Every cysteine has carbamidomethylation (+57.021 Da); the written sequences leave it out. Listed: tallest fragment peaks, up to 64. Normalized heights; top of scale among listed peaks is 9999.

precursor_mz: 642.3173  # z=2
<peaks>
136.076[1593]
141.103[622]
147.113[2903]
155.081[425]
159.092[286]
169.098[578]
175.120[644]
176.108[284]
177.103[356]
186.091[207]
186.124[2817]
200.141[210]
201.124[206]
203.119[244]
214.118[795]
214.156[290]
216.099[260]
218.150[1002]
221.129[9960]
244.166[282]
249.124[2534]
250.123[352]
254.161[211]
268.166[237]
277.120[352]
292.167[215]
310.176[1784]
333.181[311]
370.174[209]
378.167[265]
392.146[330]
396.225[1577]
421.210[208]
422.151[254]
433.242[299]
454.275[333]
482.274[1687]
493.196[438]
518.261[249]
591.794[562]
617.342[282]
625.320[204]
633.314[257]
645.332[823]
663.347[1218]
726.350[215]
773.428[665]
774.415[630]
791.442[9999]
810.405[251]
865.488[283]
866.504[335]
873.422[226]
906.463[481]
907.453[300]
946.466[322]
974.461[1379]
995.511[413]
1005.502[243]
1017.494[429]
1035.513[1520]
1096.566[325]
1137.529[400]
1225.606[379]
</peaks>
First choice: TFEDPRVEYK
Match confidence: 99%
PTMs: none; Formula: C58H86N14O19; Theoretical neutral mass: 1282.6194 Da; Share of listed intensity explained: 72%; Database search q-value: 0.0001; Protein's organism: Bombyx mori; Precursor neutral mass: 1282.620 Da
What each peak is:
791.442: y6
221.129: a2
147.113: y1
249.124: b2
310.176: y2
482.274: int(PRVE)
136.076: imm. Y
396.225: y6++
1035.513: y8
974.461: b8
645.332: int(PRVEY)
773.428: y6-H2O
774.415: y6-NH3
591.794: y9++
906.463: y7
493.196: b4
1017.494: y8-H2O
1137.529: b9
277.120: int(FE)
392.146: int(FED)
946.466: a8
378.167: b3
633.314: parent-H2O++
518.261: y8++
292.167: y2-H2O
254.161: int(PR)
421.210: y3-H2O

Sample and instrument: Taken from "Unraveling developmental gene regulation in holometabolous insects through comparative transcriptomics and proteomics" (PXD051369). Sample source (organism): Bombyx mori. Experimental condition: material: whole animal; time: egg, freshly laid (white); stage: egg. Enzymatic digestion was performed using trypsin. Spectra from Orbitrap Exploris 480, fragmentation method HCD.